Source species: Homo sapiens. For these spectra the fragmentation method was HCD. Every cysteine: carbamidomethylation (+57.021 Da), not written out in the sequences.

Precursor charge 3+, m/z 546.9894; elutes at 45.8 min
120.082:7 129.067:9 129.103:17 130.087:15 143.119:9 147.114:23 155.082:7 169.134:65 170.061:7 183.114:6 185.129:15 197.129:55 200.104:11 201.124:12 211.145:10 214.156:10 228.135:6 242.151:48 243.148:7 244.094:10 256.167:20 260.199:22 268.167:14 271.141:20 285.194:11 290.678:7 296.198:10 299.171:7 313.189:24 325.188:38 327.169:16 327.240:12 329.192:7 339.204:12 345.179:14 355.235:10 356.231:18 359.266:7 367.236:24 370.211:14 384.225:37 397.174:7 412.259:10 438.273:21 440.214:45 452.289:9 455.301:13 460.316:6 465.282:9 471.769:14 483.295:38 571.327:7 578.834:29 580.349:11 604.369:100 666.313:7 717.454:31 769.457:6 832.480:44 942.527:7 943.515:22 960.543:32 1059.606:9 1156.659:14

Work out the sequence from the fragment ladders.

The precursor at m/z 546.9894, charge 3+, has a neutral mass of 1637.946 Da.

y series, C-terminal end first, starting from the mass of water plus a proton (19.018):
y1 147.114: +128.096 = K
y2 260.199: +113.085 = L/I
y3 359.266: +99.067 = V
y4 460.316: +101.050 = T
y6 604.369: +144.053 = a gap that fits G + S (order open)
y7 717.454: +113.085 = L/I
y8 832.480: +115.026 = D
y9 960.543: +128.063 = Q
y10 1059.606: +99.063 = V
y11 1156.659: +97.053 = P
MH+ minus the last y ion: 482.29 = an unread stretch

b ladder (N-terminus first), start = proton (1.007):
b? 129.067: +128.060 = a gap that fits Q, or A + G (order open)
b? 242.151: +113.084 = L/I
b? 313.189: +71.038 = A
b? 384.225: +71.036 = A
b? 483.295: +99.070 = V
b? 580.349: +97.054 = P

That gives [128.060 Da]LAAVPVQDL[144.053 Da]TVLK; these steps do not settle the rest. Mass does not tell L from I, so L stands for either.

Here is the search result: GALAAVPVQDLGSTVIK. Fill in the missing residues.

Gap 128.060 -> GA (128.059)
Gap 144.053 -> GS (144.053)
Whole peptide: calculated 1637.935 Da, measured 1637.946.

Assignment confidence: confident, 99%
Peaks accounted for: 147.114 y1+ +K | 260.199 y2+ +I | 359.266 y3+ +V | 460.316 y4+ +T | 604.369 y6+ +GS | 717.454 y7+ +L | 832.480 y8+ +D | 960.543 y9+ +Q | 1059.606 y10+ +V | 1156.659 y11+ +P | 578.834 y11++ | 129.067 b2+ +GA | 242.151 b3+ +L | 313.189 b4+ +A | 384.225 b5+ +A | 483.295 b6+ +V | 580.349 b7+ +P | 129.103 y1-H2O+ | 130.087 y1-NH3+ | 942.527 y9-H2O+ | 943.515 y9-NH3+ | 471.769 y9-H2O++ | 465.282 b6-H2O+ | 214.156 a3+ | 285.194 a4+ | 356.231 a5+ | 455.301 a6+ | 169.134 internal VP-CO | 183.114 internal TV-H2O | 185.129 internal AL | 197.129 internal VP | 201.124 internal TV | 228.135 internal VQ | 244.094 internal QD | 256.167 internal ALA | 268.167 internal AVP | 296.198 internal VPV | 325.188 internal PVQ | 339.204 internal AAVP | 345.179 internal GSTV | 355.235 internal LAAV | 367.236 internal AVPV | 440.214 internal PVQD